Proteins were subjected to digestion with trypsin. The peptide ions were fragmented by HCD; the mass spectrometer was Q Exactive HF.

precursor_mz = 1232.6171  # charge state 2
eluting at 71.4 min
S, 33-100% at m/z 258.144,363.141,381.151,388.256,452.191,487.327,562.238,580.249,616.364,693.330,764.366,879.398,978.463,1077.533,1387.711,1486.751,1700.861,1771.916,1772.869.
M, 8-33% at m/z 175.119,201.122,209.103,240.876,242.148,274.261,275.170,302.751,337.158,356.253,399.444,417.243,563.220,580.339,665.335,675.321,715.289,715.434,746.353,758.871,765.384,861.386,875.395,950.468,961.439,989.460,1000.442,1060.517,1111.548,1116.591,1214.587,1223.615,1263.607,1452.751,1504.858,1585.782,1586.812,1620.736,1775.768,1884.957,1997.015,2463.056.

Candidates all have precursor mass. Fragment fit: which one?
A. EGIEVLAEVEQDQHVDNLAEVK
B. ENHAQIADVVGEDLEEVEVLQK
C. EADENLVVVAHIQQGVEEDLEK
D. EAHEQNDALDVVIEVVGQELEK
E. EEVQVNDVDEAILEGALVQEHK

Answer: B

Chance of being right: 99%
Interpreted peaks: 275.170 is y2, 388.256 is y3, 487.327 is y4, 616.364 is y5, 715.434 is y6, 1387.711 is y12, 1486.751 is y13, 1700.861 is y15, 1771.916 is y16, 1884.957 is y17, 381.151 is b3, 452.191 is b4, 580.249 is b5, 693.330 is b6, 764.366 is b7, 879.398 is b8, 978.463 is b9, 1077.533 is b10, 1263.607 is b12, 746.353 is b14++, 1620.736 is b15, 875.395 is b16++, 989.460 is b18++, 258.144 is y2-NH3, 363.141 is b3-H2O, 562.238 is b5-H2O, 563.220 is b5-NH3, 675.321 is b6-H2O, 861.386 is b8-H2O, 961.439 is b9-NH3, 1060.517 is b10-NH3, 665.335 is a6, 950.468 is a9, 1223.615 is prec-H2O++, 209.103 is internal-HA, 242.148 is internal-QI